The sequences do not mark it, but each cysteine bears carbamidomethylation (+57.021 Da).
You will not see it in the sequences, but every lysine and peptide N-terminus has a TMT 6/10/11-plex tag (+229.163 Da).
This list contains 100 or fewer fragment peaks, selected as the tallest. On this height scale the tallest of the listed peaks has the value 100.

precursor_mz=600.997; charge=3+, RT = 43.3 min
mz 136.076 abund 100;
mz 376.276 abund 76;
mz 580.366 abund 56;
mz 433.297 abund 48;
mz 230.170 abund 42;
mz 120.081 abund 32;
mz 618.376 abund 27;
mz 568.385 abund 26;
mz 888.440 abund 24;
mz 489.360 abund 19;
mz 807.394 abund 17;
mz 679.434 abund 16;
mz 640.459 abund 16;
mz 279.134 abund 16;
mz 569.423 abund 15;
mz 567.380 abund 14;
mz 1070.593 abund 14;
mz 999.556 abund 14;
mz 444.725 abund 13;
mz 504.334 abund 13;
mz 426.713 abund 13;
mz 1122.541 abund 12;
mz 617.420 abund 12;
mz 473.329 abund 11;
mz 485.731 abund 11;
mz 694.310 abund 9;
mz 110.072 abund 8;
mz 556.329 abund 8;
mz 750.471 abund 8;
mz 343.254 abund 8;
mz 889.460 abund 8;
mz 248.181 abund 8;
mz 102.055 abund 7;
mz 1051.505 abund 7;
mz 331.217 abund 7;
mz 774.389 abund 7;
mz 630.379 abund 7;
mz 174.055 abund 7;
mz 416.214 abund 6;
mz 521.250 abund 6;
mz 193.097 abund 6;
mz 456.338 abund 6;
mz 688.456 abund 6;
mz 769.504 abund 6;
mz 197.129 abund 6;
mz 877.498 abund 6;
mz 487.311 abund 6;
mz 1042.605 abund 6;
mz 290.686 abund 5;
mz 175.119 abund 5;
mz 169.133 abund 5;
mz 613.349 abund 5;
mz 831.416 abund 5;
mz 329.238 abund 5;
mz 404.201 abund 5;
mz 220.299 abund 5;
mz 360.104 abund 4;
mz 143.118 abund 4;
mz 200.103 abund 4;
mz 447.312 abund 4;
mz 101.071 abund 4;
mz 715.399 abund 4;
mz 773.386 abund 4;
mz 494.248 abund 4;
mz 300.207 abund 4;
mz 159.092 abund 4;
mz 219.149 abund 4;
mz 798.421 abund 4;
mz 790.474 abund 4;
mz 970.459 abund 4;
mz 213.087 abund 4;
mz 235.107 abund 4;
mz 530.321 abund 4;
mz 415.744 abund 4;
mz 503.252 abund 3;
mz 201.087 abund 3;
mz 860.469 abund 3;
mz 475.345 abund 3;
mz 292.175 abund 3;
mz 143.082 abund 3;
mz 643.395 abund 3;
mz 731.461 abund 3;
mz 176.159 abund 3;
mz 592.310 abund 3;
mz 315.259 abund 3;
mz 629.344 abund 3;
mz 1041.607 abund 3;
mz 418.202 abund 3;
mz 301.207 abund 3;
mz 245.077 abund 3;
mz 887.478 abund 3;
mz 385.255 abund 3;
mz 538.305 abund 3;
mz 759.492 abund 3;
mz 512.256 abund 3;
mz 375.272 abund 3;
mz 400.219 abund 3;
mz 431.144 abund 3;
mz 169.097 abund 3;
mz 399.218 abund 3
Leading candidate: TPQGW[Dioxidation]GYAVFGK - probable, 90%
Monoisotopic mass: 1799.9612 Da
Share of listed intensity explained: 46%
Backbone bonds with an ion: 10 of 11
Residues the ladder does not order: P2-Q3
Interpreted peaks: 101.071 imm. Q, 120.081 imm. F, 136.076 imm. Y, 159.092 imm. W, 230.170 whole tag, 235.107 internal YA, 290.686 y3++, 331.217 b1, 376.276 y1, 433.297 y2, 556.329 b3, 580.366 y3, 613.349 b4, 679.434 y4, 750.471 y5, 831.416 b5, 888.440 b6, 1051.505 b7, 1122.541 b8

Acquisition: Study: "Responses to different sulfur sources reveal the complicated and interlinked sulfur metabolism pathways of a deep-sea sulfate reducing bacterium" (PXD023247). The sample is from Oceanidesulfovibrio marinus. Experimental condition: run type: fraction series; strain: CS1; material: cells. Digestion: trypsin. Instrument used: Q Exactive Plus. Fragmentation used: HCD.